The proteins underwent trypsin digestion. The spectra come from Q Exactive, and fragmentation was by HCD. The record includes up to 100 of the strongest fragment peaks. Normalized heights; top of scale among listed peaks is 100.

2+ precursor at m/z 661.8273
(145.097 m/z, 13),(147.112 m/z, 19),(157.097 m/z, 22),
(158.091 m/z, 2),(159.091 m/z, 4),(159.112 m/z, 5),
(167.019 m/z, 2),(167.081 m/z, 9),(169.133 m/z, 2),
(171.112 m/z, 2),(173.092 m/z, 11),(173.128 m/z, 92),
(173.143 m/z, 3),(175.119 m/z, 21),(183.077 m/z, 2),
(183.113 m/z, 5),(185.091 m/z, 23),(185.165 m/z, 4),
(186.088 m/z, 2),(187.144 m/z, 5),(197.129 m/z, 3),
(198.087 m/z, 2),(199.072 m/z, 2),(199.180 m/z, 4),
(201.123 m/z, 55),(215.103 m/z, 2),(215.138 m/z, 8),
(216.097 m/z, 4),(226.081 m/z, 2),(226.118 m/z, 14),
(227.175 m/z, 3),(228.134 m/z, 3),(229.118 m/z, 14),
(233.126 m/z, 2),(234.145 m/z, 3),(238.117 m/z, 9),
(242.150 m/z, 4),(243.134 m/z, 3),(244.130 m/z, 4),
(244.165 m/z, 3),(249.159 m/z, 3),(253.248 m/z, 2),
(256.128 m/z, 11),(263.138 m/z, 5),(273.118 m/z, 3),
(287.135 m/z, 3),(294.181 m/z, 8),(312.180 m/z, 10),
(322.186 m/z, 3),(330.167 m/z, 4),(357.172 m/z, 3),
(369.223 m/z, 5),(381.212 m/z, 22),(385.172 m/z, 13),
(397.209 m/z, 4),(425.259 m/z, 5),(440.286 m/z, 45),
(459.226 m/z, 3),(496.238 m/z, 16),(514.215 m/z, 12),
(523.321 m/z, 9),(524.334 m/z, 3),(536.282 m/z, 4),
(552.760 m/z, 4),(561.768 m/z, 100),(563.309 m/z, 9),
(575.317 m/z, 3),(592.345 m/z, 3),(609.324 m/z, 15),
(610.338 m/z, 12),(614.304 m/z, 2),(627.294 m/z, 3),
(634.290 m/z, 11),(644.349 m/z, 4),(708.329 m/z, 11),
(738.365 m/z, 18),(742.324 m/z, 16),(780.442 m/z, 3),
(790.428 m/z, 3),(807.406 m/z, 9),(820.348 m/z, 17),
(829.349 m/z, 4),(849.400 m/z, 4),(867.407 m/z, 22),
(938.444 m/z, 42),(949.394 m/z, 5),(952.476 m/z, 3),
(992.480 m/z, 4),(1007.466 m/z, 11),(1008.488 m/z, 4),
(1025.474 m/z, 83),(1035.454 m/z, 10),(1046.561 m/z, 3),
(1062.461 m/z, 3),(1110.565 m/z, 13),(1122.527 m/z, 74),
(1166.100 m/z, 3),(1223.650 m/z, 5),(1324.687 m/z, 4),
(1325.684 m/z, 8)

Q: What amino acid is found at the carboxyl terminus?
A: K, lysine.

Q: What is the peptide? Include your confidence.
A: {"TVPSAEELDSFK": "almost certain"}

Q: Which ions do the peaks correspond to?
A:
| m/z | ion |
|---|---|
| 147.11 | y_1 |
| 157.10 | internal-PS-CO |
| 167.08 | internal-PS-H2O |
| 169.13 | internal-VP-CO |
| 173.13 | a_2 |
| 183.11 | b_2-H2O |
| 185.09 | internal-PS |
| 197.13 | internal-VP |
| 201.12 | b_2 |
| 215.14 | internal-EL-CO |
| 229.12 | internal-LD |
| 238.12 | internal-PSA-H2O |
| 243.13 | internal-EL |
| 256.13 | internal-PSA |
| 294.18 | y_2 |
| 381.21 | y_3 |
| 385.17 | internal-PSAE |
| 496.24 | y_4 |
| 514.22 | internal-PSAEE |
| 552.76 | y_10-H2O++ |
| 561.77 | y_10++ |
| 609.32 | y_5 |
| 627.29 | internal-PSAEEL |
| 738.37 | y_6 |
| 849.40 | y_7-H2O |
| 867.41 | y_7 |
| 938.44 | y_8 |
| 1007.47 | y_9-H2O |
| 1025.47 | y_9 |
| 1122.53 | y_10 |

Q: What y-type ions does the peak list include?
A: y1, y2, y3, y4, y5, y6, y7, y8, y9 and y10.

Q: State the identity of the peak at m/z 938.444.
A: m/z 938.444 corresponds to y_8, i.e. the last 8 residues (AEELDSFK), charge 1+.